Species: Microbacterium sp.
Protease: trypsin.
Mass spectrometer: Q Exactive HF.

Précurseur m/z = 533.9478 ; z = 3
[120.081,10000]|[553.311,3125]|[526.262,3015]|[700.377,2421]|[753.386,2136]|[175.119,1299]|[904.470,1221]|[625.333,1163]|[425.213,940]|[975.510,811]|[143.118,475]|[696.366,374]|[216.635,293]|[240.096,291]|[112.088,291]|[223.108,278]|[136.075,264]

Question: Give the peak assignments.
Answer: 175.119 (y1), 425.213 (y3), 526.262 (y4), 625.333 (y5), 696.366 (y6), 753.386 (y7), 553.311 (b5), 700.377 (b6), 904.470 (b8), 975.510 (b9), 112.088 (imm. R-NH3), 120.081 (imm. F), 136.075 (imm. Y)

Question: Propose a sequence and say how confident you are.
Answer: RPALDFFGAVTSYR
Reliability: 99%

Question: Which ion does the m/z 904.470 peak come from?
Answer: The identity of the m/z 904.470 peak is b8: the first 8 residues (RPALDFFG), charge 1+.

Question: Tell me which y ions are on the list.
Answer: y1, y3, y4, y5, y6 and y7.

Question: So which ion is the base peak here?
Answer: Peak at m/z 120.081, assigned imm. F: the immonium ion of phenylalanine.